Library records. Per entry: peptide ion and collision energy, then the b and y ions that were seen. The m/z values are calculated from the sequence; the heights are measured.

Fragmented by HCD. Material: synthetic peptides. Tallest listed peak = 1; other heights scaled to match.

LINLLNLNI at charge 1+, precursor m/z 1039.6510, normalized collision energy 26
227.175,0.120 (b2)
246.145,0.060 (y2)
341.218,1.000 (b3)
454.302,0.980 (b4)
473.272,0.090 (y4)
567.386,0.450 (b5)
586.356,0.140 (y5)
681.429,0.610 (b6)
794.513,0.860 (b7)
813.483,0.100 (y7)
908.556,0.390 (b8)

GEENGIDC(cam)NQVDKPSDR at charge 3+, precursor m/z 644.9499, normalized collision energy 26
175.119,0.030 (y1)
187.071,0.290 (b2)
301.666,0.020 (y5²⁺)
316.114,0.080 (b3)
359.180,0.020 (y6²⁺)
408.714,0.020 (y7²⁺)
430.157,0.040 (b4)
474.231,0.120 (y4)
487.178,0.030 (b5)
529.765,0.050 (y9²⁺)
600.262,0.010 (b6)
602.326,0.070 (y5)
609.780,0.200 (y10²⁺)
667.294,1.000 (y11²⁺)
717.353,0.040 (y6)
723.836,0.220 (y12²⁺)
752.346,0.530 (y13²⁺)
809.368,0.460 (y14²⁺)
816.421,0.020 (y7)
873.889,0.300 (y15²⁺)
879.865,0.010 (b16²⁺)

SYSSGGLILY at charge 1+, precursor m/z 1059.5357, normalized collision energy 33
182.081,0.052 (y1)
251.103,0.259 (b2)
295.165,0.241 (y2)
338.135,0.207 (b3)
408.249,0.034 (y3)
425.167,0.017 (b4)
482.188,0.034 (b5)
539.210,0.396 (b6)
652.294,1.000 (b7)
765.378,0.431 (b8)
878.462,0.052 (b9)

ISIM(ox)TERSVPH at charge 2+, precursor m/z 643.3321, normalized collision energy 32
156.077,0.270 (y1)
201.123,0.110 (b2)
253.130,1.000 (y2)
314.207,0.020 (b3)
424.221,0.010 (b7²⁺)
439.230,0.010 (y4)
461.243,0.020 (b4)
467.737,0.060 (b8²⁺)
486.732,0.060 (y8²⁺)
517.271,0.010 (b9²⁺)
543.274,0.160 (y9²⁺)
586.790,0.200 (y10²⁺)
595.331,0.050 (y5)
724.374,0.060 (y6)
825.421,0.180 (y7)
847.434,0.010 (b7)
934.466,0.130 (b8)
972.457,0.180 (y8)
1033.535,0.740 (b9)
1085.541,0.060 (y9)
1172.573,0.060 (y10)

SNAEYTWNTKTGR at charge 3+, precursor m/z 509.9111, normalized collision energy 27
175.119,0.010 (y1)
202.082,0.430 (b2)
232.140,0.020 (y2)
273.119,0.130 (b3)
333.188,0.060 (y3)
338.690,0.030 (y6²⁺)
402.162,0.030 (b4)
431.730,0.190 (y7²⁺)
461.283,0.040 (y4)
482.254,0.430 (y8²⁺)
562.331,0.080 (y5)
563.786,1.000 (y9²⁺)
628.307,0.430 (y10²⁺)
663.826,0.840 (y11²⁺)
676.374,0.160 (y6)
720.847,0.040 (y12²⁺)
862.453,0.110 (y7)
963.501,0.060 (y8)
1126.564,0.030 (y9)

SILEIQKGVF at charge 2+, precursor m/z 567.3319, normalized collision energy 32
166.086,0.660 (y1)
201.123,1.000 (b2)
265.155,0.040 (y2)
314.207,0.250 (b3)
346.211,0.040 (y6²⁺)
443.250,0.240 (b4)
450.271,0.570 (y4)
467.274,0.040 (y8²⁺)
578.330,0.260 (y5)
684.393,0.040 (b6)
691.414,0.510 (y6)
812.488,0.040 (b7)
820.456,0.410 (y7)
869.509,0.380 (b8)
933.540,0.480 (y8)
968.578,0.150 (b9)

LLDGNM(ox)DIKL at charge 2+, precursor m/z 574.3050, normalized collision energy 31
132.102,0.030 (y1)
227.175,0.230 (b2)
260.197,0.230 (y2)
342.202,0.050 (b3)
373.281,0.090 (y3)
488.308,0.050 (y4)
517.763,0.040 (y9²⁺)
635.343,0.030 (y5)
660.302,0.020 (b6)
749.386,0.040 (y6)
775.329,0.080 (b7)
806.408,0.230 (y7)
888.413,0.020 (b8)
921.435,1.000 (y8)
1016.508,0.020 (b9)
1034.519,0.200 (y9)